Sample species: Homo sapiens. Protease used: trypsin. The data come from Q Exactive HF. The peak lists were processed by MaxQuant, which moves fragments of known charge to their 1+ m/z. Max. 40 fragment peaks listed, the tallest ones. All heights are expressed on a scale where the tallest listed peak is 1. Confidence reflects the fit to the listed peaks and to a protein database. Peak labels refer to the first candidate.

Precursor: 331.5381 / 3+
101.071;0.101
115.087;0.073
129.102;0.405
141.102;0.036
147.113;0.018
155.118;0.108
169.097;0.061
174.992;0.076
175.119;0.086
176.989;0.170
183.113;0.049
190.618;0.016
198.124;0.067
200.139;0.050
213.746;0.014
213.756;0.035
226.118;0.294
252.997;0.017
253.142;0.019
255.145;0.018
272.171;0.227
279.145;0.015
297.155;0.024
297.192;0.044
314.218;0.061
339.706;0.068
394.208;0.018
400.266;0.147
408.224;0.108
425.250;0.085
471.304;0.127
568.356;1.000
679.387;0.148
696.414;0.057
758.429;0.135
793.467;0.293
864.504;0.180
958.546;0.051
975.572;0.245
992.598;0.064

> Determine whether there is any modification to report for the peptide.
None.

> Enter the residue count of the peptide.
The peptide is 9 residues long.

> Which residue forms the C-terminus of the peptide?
It is arginine (R).

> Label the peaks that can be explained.
y1 +R 175.12, y2 +P 272.17, y3 +K 400.27, y4 +A 471.30, y5 +P 568.36, y6 +Q 696.41, y7 +P 793.47, y8 +A 864.50, b2 +KA 200.14, b3 +P 297.19, b4 +Q 425.25, y2-NH3 255.15, y6-NH3 679.39, b2-NH3 183.11, b4-NH3 408.22, b5-NH3++ 253.14, p 992.60, internal AP-CO 141.10, internal AP 169.10, internal PQ-CO 198.12, internal PQ 226.12, internal APQ 297.16, internal APQP 394.21, immonium Q 101.07

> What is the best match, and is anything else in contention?
#1 KAPQPAKPR (prob. 99%)

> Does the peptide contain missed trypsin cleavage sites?
1, after K1.

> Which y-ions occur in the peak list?
y1, y2, y3, y4, y5, y6, y7 and y8.

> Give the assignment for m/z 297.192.
Peak m/z 297.192 -> b3: the first 3 residues (KAP), charge 1+.

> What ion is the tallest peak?
The ion y5 accounts for m/z 568.356: the last 5 residues (PAKPR), charge 1+.